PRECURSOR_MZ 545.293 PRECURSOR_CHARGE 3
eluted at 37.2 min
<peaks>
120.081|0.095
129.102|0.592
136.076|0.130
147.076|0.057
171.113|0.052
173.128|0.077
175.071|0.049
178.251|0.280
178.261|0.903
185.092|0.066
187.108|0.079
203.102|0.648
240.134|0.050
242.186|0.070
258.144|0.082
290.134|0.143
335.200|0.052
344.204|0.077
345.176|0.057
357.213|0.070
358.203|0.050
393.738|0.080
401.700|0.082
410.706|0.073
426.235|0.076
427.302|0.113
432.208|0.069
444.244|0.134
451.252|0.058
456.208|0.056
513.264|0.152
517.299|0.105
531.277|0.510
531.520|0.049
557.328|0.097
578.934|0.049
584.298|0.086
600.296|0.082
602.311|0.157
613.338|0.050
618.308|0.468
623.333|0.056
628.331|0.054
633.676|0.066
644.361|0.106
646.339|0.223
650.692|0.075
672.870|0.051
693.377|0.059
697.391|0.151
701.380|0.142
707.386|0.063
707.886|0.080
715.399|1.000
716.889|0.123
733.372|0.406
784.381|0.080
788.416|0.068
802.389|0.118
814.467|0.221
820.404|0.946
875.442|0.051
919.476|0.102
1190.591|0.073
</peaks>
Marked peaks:
y2 +PS	203.102
y3 +S	290.134
y5 +KV	517.299
y6 +E	646.339
y7 +S	733.372
y8 +S	820.404
y8^2	410.706
y9 +V	919.476
b2 +IK	242.186
b3 +D	357.213
b4 +S	444.244
b5 +I	557.328
b6 +S	644.361
b7 +A	715.399
b7^2	358.203
b8 +V	814.467
b9^2 +S	451.252
b12^2 +SEK	623.333
b13^2 +V	672.870
y2-H2O	185.092
y6-H2O	628.331
y8-H2O	802.389
y8-H2O^2	401.700
b4-H2O	426.235
b7-H2O	697.391
b14-H2O^2	707.386
internal SS-CO	147.076
internal AV	171.113
internal SS	175.071
internal VS	187.108
internal EK-H2O	240.134
internal EK	258.144
internal SEK	345.176
internal SSEK	432.208
b14-H2O^2 M+1	707.886
What it could be:
* IKDSISAVSSEKVSPS: 99%
PTMs: none; Elemental formula: C69H120N18O27; Intensity explained: 54%; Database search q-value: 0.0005; Source protein: Microtubule-associated protein 1B (MAP1B, P46821); Position in protein: 1239-1254; Protein's organism: Homo sapiens; Precursor neutral mass: 1632.857 Da

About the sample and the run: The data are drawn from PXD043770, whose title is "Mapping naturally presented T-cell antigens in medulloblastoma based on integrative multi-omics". Taxonomy: Homo sapiens. Conditions of this sample: material: brain tumor tissue; clinical group: medulloblastoma; extract: HLA class II immunoprecipitation (Tü39 and L243). The peptides went into the measurement without being digested by a protease. Fragmentation: HCD; instrument: Orbitrap Fusion Lumos.